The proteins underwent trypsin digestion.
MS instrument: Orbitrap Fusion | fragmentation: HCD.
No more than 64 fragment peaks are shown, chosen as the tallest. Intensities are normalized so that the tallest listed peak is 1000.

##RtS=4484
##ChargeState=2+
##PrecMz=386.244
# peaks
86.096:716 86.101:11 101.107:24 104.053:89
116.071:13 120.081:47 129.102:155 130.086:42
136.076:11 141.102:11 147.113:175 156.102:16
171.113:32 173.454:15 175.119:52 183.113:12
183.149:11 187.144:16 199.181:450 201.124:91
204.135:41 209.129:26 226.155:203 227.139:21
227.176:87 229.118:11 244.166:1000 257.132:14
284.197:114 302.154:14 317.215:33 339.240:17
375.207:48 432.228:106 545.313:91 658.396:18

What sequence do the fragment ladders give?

The precursor is at m/z 386.244, its charge is 2+, and its neutral mass is 770.473 Da.

y series, reading in from the C-terminus, initial value water plus a proton (19.018):
y1 147.113: +128.095 = K
y2 244.166: +97.053 = P
y3 375.207: +131.041 = M
y4 432.228: +57.021 = G
y5 545.313: +113.085 = L/I
y6 658.396: +113.083 = L/I
Remaining mass between the last y ion and MH+: 113.08 = L/I

We match the spectrum to LLIGMPK, calculated mass 770.472 Da. The mass differences alone cannot distinguish L from I.

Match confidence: 0.99
Identified fragments: 86.096 immonium L/I, 101.107 immonium K, 104.053 immonium M, 129.102 y1-H2O+, 130.086 y1-NH3+, 147.113 y1+, 171.113 internal IG, 199.181 a2+, 226.155 y2-H2O+, 227.139 y2-NH3+, 227.176 b2+, 244.166 y2+, 284.197 internal LIG, 302.154 internal IGM, 375.207 y3+, 432.228 y4+, 545.313 y5+, 658.396 y6+